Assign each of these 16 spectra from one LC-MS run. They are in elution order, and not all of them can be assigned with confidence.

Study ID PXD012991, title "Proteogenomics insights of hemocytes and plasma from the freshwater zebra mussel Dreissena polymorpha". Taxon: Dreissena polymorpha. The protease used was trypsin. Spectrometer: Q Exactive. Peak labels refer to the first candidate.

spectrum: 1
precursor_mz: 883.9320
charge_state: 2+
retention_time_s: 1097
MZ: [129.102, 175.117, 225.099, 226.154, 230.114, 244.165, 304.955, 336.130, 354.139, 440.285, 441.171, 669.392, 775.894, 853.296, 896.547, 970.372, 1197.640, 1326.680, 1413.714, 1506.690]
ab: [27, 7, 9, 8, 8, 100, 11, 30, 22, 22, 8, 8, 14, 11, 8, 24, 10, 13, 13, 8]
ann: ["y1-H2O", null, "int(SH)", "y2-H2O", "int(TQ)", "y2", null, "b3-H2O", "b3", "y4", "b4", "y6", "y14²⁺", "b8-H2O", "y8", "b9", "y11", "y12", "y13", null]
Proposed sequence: ESHSEDADVKTQPVPK [almost certain]
Precursor mass error: +0.7 ppm
Share of listed intensity explained: 93%
Taxon: Dreissena polymorpha
Precursor neutral mass: 1765.849 Da

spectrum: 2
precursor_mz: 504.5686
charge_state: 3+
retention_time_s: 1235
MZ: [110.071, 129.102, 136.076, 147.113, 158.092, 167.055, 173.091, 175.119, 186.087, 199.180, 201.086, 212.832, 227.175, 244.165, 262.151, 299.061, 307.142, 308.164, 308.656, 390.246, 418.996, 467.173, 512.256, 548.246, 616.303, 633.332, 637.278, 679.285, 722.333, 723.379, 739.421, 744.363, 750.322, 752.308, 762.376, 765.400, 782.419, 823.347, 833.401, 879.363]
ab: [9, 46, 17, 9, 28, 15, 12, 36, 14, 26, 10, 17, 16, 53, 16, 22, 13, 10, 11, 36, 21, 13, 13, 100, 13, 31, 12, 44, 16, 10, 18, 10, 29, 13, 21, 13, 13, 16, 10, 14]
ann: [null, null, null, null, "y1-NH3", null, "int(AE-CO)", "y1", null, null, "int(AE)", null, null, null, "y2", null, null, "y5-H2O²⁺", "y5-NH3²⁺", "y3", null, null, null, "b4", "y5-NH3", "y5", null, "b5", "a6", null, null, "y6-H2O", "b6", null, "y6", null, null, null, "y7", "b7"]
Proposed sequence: RFEDMAEQDKSR [almost certain]
Precursor mass error: +0.4 ppm
Share of listed intensity explained: 53%
Taxon: Dreissena polymorpha
Precursor neutral mass: 1510.684 Da

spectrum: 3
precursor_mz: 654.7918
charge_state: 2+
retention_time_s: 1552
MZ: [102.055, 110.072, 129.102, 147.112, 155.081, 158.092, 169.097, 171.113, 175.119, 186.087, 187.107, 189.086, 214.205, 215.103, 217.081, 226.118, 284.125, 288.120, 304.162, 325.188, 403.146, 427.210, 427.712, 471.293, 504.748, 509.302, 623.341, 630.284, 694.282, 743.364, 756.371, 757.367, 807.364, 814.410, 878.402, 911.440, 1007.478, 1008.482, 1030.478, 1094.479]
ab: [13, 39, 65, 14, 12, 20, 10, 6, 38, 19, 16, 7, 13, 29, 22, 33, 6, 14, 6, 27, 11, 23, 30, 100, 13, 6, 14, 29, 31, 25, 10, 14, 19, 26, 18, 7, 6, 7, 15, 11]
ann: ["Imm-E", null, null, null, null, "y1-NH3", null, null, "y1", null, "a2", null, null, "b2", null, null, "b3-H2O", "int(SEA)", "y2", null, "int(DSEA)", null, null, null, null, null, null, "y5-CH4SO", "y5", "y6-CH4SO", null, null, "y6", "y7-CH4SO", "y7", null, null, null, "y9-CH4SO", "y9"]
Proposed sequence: VDSEAINM(+15.99)EER [almost certain]
Precursor mass error: +2.1 ppm
Share of listed intensity explained: 40%
Taxon: Dreissena polymorpha
Precursor neutral mass: 1307.569 Da

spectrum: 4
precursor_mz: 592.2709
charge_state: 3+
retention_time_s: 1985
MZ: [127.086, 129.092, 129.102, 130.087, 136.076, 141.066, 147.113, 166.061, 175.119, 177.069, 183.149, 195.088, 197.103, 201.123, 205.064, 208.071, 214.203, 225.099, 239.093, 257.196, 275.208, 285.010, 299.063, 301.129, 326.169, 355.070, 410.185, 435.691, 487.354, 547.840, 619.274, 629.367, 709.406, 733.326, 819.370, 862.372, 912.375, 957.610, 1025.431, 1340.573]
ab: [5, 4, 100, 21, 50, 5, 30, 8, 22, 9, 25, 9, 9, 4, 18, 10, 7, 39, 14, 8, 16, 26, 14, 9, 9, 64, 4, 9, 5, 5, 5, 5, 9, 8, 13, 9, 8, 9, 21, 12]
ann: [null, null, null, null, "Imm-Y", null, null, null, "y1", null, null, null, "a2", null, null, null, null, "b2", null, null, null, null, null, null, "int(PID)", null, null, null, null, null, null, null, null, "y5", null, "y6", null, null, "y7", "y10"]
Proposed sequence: SHPIDTVYEYHEER [highly likely]
Precursor mass error: -2.8 ppm
Share of listed intensity explained: 27%
Taxon: Dreissena polymorpha
Precursor neutral mass: 1773.791 Da

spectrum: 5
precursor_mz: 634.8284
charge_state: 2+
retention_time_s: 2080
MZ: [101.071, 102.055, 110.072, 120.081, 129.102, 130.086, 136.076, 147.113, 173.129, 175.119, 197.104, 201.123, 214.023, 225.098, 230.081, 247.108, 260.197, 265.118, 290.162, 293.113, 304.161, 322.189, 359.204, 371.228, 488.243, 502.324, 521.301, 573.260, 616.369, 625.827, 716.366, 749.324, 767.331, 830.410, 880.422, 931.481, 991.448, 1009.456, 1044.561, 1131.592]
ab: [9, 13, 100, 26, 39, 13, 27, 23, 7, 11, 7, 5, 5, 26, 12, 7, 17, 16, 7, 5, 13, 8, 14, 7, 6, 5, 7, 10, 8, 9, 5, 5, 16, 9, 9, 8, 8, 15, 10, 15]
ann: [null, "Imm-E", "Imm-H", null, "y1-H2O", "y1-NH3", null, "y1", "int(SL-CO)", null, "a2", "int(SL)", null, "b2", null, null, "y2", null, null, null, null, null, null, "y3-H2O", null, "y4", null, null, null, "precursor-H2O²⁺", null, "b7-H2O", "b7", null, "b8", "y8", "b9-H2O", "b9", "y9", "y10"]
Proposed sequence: HSLGNEEIEIK [almost certain]
Precursor mass error: +1.1 ppm
Share of listed intensity explained: 64%
Taxon: Dreissena polymorpha
Precursor neutral mass: 1267.642 Da

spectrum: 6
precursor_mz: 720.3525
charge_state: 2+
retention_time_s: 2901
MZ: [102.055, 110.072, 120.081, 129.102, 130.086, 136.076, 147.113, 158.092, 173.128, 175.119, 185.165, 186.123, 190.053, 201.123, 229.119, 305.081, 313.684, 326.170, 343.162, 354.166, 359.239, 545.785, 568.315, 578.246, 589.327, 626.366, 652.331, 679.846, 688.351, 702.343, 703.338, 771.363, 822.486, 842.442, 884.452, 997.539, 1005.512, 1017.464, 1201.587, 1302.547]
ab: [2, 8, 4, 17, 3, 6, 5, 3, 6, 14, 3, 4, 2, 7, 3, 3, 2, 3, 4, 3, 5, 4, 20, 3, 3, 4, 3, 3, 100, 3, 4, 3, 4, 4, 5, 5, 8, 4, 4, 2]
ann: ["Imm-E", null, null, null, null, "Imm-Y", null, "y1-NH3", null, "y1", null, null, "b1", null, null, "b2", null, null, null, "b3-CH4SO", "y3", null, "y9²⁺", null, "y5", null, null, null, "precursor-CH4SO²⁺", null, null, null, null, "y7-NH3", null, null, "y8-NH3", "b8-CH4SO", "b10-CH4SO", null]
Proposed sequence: (+42.01)-M(+15.99)DIYNRTELAR [almost certain]
Precursor mass error: +2.1 ppm
Share of listed intensity explained: 62%
Taxon: Dreissena polymorpha
Precursor neutral mass: 1438.690 Da

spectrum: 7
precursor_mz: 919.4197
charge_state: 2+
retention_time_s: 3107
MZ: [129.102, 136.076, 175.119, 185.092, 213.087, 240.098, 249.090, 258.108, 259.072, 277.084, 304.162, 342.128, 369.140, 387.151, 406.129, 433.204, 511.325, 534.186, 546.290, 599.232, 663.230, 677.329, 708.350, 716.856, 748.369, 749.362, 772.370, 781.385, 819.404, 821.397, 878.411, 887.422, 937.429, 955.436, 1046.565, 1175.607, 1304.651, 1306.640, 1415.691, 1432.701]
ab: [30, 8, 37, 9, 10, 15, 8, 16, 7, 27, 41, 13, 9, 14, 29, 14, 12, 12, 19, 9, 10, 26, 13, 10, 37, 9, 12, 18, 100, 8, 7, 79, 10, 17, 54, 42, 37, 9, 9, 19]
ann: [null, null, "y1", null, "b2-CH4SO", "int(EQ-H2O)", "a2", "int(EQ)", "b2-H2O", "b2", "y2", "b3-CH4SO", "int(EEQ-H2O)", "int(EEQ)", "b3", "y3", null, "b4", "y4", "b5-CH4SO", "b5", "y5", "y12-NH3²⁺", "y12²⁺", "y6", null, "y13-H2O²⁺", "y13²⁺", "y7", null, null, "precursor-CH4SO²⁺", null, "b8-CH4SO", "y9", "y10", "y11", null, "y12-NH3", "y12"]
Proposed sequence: M(+15.99)EEQEEKVAAMLEER [almost certain]
Precursor mass error: +0.8 ppm
Share of listed intensity explained: 88%
Taxon: Dreissena polymorpha
Precursor neutral mass: 1836.825 Da

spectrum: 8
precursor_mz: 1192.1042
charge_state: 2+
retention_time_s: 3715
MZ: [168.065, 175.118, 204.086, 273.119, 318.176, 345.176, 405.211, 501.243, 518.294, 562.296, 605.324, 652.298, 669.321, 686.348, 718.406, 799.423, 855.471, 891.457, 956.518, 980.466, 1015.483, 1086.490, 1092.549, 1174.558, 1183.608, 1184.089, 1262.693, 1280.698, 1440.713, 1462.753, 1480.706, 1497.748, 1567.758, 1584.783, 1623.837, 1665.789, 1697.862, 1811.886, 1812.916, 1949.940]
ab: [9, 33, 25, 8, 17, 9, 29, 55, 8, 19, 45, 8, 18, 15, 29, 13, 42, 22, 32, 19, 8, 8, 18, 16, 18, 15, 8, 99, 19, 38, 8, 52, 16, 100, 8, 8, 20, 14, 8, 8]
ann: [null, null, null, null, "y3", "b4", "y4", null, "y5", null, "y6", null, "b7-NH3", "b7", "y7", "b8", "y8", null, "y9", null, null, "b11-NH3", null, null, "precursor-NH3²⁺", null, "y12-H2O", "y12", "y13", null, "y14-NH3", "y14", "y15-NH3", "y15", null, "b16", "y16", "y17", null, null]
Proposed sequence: ISSGLNNLSGC(+57.02)PNLTHLSLSGNK [almost certain]
Precursor mass error: -1.0 ppm
Share of listed intensity explained: 66%
Precursor neutral mass: 2382.194 Da

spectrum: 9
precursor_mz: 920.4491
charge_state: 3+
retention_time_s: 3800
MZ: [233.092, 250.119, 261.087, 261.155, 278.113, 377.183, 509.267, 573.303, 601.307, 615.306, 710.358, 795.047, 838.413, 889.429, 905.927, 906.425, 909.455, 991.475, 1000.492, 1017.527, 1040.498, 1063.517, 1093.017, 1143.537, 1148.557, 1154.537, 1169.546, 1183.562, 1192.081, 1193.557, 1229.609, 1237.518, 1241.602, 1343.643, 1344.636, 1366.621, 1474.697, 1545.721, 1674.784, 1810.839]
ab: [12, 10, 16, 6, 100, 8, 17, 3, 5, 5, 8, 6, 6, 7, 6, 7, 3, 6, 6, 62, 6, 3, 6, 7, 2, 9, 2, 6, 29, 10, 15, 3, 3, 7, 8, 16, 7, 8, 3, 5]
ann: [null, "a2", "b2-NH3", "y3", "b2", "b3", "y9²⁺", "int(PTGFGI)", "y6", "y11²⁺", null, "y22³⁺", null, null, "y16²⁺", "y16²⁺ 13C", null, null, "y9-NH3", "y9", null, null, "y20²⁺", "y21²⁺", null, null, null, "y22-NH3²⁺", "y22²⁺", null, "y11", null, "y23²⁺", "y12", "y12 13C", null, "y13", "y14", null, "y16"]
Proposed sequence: YNVPTGFGIHQAMNPDPYRGPWGGK [highly likely]
Precursor mass error: +6.5 ppm
Share of listed intensity explained: 79%
Taxon: Dreissena polymorpha
Precursor neutral mass: 2758.325 Da

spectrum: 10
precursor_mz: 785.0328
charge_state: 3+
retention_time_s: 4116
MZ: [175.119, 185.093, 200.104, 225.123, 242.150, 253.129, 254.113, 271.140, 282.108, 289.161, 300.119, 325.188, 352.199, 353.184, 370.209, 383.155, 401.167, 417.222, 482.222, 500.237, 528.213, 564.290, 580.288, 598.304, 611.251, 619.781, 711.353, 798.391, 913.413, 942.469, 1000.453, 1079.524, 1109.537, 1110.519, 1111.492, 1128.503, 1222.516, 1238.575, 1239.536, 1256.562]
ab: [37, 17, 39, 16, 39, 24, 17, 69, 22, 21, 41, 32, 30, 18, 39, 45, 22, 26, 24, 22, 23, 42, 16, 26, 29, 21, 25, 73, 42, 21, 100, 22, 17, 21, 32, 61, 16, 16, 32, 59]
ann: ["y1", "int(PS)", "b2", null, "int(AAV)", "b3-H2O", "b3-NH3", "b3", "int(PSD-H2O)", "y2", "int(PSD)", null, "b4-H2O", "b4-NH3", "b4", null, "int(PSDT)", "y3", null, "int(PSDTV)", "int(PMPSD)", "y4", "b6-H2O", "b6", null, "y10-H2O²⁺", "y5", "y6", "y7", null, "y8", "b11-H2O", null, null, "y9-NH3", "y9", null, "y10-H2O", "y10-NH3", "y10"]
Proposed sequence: QAAVPMPSDTVQQSDSFFQNR [almost certain]
Precursor mass error: -1.7 ppm
Share of listed intensity explained: 83%
Taxon: Dreissena polymorpha
Precursor neutral mass: 2352.077 Da

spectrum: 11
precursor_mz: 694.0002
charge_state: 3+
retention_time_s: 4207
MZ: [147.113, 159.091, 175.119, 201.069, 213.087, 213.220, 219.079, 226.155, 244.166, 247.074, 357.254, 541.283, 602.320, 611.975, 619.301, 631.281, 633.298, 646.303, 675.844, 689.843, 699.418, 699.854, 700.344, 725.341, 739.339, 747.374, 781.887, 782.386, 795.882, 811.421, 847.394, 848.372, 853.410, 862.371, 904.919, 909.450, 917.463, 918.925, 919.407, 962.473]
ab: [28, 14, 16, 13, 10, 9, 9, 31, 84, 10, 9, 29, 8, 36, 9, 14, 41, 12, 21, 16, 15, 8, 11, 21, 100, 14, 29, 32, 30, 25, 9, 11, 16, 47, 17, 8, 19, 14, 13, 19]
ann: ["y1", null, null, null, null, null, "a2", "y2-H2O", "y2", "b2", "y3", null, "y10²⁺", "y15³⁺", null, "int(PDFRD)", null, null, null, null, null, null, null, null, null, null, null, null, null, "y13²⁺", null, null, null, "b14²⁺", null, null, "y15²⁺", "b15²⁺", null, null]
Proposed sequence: MDPDFRDFLERDGELPK [highly likely]
Precursor mass error: +2.7 ppm
Share of listed intensity explained: 38%
Taxon: Dreissena polymorpha
Precursor neutral mass: 2078.979 Da

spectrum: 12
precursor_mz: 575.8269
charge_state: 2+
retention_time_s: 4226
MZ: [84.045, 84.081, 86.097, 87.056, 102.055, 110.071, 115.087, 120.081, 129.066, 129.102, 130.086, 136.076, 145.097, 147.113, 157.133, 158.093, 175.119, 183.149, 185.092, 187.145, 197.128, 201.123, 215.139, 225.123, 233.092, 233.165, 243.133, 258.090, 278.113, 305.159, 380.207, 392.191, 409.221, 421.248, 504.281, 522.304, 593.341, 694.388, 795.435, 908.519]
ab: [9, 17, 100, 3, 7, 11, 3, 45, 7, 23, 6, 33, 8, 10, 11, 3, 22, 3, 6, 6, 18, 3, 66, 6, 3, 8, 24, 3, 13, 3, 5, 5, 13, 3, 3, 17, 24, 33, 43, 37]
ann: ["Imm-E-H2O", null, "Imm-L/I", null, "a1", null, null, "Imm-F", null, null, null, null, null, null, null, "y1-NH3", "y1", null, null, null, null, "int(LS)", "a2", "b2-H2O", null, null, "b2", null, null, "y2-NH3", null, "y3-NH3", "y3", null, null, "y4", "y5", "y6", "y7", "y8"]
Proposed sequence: EILTTALSFR [almost certain]
Precursor mass error: -0.1 ppm
Share of listed intensity explained: 69%
Precursor neutral mass: 1149.639 Da

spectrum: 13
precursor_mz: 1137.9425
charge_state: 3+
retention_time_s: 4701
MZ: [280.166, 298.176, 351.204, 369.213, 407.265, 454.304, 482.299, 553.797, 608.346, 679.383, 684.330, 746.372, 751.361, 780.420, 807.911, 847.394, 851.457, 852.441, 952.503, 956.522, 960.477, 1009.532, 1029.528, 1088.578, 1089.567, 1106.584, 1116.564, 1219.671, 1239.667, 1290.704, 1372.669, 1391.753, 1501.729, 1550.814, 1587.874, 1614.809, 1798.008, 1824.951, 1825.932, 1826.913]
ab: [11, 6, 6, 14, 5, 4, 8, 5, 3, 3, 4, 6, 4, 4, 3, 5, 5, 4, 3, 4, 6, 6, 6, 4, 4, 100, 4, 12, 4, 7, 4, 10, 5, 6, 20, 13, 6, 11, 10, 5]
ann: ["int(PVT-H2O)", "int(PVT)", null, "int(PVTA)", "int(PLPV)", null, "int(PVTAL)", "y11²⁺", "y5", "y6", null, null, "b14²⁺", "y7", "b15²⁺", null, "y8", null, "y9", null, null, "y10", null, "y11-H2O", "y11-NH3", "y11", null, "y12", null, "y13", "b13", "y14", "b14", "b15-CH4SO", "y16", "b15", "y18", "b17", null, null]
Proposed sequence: LNVGDSPSVKM(+15.99)EVELPLPVTALPGTATANAYIK [highly likely]
Precursor mass error: +1.5 ppm
Share of listed intensity explained: 81%
Taxon: Dreissena polymorpha
Precursor neutral mass: 3410.806 Da

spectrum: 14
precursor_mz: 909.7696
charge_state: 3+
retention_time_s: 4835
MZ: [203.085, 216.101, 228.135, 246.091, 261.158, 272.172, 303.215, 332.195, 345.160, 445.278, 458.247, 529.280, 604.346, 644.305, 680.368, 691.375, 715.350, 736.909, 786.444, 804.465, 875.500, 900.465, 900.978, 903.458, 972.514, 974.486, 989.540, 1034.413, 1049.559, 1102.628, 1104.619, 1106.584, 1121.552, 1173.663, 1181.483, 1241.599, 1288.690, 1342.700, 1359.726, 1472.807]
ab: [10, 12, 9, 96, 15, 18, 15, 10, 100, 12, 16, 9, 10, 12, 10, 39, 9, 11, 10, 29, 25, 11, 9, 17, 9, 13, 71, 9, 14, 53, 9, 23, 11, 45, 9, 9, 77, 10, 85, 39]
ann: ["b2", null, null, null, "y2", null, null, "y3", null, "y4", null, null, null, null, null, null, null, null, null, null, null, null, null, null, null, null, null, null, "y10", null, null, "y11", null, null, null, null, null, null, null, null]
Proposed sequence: MALTDFLSDEAGNQQGPGTSYVLANK [about even]
Precursor neutral mass: 2726.287 Da

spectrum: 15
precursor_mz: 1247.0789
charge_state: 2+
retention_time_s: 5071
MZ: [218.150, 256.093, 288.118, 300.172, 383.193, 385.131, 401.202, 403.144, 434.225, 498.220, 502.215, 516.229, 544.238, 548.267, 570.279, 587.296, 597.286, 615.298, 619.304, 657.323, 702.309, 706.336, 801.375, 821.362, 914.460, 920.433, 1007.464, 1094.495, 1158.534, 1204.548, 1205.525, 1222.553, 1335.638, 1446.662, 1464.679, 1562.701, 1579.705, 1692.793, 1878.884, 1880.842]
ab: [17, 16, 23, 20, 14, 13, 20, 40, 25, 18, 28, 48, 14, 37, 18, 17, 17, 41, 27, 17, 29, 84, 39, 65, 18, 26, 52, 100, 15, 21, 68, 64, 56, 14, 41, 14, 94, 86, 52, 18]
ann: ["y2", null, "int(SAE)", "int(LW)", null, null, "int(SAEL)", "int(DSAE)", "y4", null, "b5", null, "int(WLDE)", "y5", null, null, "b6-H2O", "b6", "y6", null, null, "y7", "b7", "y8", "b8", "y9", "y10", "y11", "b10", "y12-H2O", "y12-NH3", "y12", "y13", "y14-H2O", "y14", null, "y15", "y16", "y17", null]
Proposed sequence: VDSAELWLDEIQSSVDSANSEAK [highly likely]
Precursor mass error: -4.9 ppm
Share of listed intensity explained: 84%
Taxon: Dreissena polymorpha
Precursor neutral mass: 2492.143 Da

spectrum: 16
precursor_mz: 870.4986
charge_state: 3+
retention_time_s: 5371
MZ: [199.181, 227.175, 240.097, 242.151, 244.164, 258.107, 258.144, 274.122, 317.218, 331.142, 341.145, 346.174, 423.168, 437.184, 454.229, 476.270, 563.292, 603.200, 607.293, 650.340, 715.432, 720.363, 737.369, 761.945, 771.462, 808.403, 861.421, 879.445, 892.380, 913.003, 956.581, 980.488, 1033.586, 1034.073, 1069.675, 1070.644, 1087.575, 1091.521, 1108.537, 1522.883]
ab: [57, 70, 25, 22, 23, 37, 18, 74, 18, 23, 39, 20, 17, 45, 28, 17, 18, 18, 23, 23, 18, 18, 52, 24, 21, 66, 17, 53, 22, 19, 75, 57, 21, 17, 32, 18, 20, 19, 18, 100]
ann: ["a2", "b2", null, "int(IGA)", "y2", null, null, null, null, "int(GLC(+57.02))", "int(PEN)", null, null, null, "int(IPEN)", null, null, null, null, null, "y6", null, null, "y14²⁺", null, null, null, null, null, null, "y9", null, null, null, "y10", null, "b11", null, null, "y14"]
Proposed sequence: LLVGGFGLC(+57.02)GIPENLIGALLETKPK [highly likely]
Precursor mass error: +3.0 ppm
Share of listed intensity explained: 41%
Taxon: Dreissena polymorpha
Precursor neutral mass: 2608.474 Da
Likely interfering peptide: LC(+57.02)YVALDFEQEMQTAASSSSLEK (3+), giving b2 274.122, b3 437.184, y4 476.270, b5 607.293, y7 737.369, y8 808.403, y9 879.445, y10 980.488